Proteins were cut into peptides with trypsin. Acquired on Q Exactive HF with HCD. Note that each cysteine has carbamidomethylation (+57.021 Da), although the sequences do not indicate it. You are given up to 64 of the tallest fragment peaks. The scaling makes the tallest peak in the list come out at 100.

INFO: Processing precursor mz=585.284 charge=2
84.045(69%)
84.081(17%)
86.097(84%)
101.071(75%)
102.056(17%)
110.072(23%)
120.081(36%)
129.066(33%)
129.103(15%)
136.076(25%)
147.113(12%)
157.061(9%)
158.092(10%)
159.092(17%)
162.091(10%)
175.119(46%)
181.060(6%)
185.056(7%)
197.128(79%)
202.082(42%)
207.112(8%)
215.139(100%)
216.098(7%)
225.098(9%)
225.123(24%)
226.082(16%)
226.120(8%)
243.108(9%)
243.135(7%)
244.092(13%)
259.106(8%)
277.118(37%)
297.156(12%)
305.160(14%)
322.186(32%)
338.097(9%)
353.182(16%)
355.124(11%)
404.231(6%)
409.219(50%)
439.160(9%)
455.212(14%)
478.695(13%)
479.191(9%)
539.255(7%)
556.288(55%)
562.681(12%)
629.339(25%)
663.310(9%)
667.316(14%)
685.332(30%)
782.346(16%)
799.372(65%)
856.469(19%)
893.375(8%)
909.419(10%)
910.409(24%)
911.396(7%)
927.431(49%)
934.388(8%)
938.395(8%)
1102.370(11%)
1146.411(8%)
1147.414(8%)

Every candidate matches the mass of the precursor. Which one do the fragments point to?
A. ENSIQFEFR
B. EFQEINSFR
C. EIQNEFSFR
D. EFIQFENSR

Answer: C

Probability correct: 99%
Fragment ions: 84.045 [imm E-H2O], 86.097 [imm L/I], 101.071 [imm Q], 102.056 [a1], 120.081 [imm F], 158.092 [y1-NH3], 175.119 [y1], 215.139 [a2], 216.098 [NE-CO internal], 225.123 [b2-H2O], 226.082 [NE-H2O internal], 243.108 [QN internal], 243.135 [b2], 244.092 [NE internal], 259.106 [EF-H2O internal], 277.118 [EF internal], 305.160 [y2-NH3], 322.186 [y2], 353.182 [b3-H2O], 409.219 [y3], 455.212 [y7-H2O²⁺], 539.255 [y4-NH3], 556.288 [y4], 667.316 [y5-H2O], 685.332 [y5], 782.346 [y6-NH3], 799.372 [y6], 909.419 [y7-H2O], 910.409 [y7-NH3], 927.431 [y7]